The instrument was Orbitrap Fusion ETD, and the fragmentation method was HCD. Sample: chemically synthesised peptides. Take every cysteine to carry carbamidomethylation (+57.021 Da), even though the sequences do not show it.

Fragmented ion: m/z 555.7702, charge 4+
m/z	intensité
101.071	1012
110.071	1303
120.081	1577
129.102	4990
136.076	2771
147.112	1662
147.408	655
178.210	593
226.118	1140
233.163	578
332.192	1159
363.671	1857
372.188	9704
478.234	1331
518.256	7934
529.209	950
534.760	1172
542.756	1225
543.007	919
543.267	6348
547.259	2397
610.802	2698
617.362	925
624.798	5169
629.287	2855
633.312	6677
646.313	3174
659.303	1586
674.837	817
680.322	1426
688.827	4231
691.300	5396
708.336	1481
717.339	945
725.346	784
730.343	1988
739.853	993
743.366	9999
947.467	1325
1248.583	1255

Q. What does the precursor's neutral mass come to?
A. 2219.052 Da, from (m/z − 1.00728) × 4.

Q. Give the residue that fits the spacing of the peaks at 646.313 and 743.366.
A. Difference 97.053, in line with proline (P) (residue mass 97.053).

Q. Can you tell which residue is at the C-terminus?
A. Lysine, K.

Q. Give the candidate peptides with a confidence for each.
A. KFIIDDHTDYQTPQGENAK (secure)

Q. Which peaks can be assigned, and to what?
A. 101.071 is immonium Q | 110.071 is immonium H | 120.081 is immonium F | 129.102 is y1-H2O | 136.076 is immonium Y | 147.112 is y1 | 226.118 is PQ internal | 332.192 is y3 | 363.671 is y7-NH3^2 | 372.188 is y7^2 | 518.256 is y5 | 543.267 is b9^2 | 617.362 is b5 | 624.798 is b10^2 | 629.287 is y6-NH3 | 646.313 is y6 | 688.827 is b11^2 | 730.343 is b12-H2O^2 | 743.366 is y7 | 1248.583 is b10